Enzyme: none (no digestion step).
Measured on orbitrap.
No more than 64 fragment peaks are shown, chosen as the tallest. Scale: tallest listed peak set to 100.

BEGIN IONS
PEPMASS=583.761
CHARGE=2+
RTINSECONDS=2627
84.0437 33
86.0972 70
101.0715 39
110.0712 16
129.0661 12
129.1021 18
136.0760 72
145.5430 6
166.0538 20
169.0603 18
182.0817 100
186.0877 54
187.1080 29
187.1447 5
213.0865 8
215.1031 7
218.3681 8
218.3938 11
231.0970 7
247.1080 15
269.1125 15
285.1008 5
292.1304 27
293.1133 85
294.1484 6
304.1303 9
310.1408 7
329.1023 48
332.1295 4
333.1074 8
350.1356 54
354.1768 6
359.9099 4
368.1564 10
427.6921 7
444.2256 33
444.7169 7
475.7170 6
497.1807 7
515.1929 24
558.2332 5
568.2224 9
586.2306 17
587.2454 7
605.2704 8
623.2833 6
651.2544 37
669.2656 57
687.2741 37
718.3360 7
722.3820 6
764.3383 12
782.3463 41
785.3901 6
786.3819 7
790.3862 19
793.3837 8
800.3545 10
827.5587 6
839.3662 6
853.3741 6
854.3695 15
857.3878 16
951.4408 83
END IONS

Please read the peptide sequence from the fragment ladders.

Precursor m/z 583.761, charge 2+, neutral mass 1165.507 Da.

b ladder, starting at 1.007 for a proton, read from the N-terminus:
b2 231.0970: +230.0897 = maybe E + T, or M + V; order not shown
b3 368.1564: +137.0594 = H
b4 515.1929: +147.0365 = M(+15.99)
b5 586.2306: +71.0377 = A
b6 687.2741: +101.0435 = T
b7 800.3545: +113.0804 = L/I
b8 857.3878: +57.0333 = G
Last b -> MH+ - H2O (whole peptide): 291.12 = maybe Q + Y; order not shown

From these steps alone: <230.0897>HM(ox)ATLG<291.12>. L stands for leucine or isoleucine, which have the same mass.

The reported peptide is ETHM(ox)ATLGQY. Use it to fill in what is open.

Gap 230.0897 -> ET (230.090)
Gap 291.12 -> QY (291.122)
The whole peptide comes to 1165.507 Da, against 1165.507 measured.

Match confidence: confident, 99%
Annotation:
182.0817 → y1
310.1408 → y2
231.0970 → b2
368.1564 → b3
515.1929 → b4
586.2306 → b5
687.2741 → b6
800.3545 → b7
857.3878 → b8
292.1304 → y2-H2O
293.1133 → y2-NH3
350.1356 → y3-NH3
213.0865 → b2-H2O
497.1807 → b4-H2O
568.2224 → b5-H2O
623.2833 → b6-CH4SO
669.2656 → b6-H2O
782.3463 → b7-H2O
793.3837 → b8-CH4SO
839.3662 → b8-H2O
558.2332 → a5
186.0877 → int. GQ
285.1008 → int. HM(ox)
84.0437 → Imm-E-H2O
86.0972 → Imm-L/I
101.0715 → Imm-Q
110.0712 → Imm-H
136.0760 → Imm-Y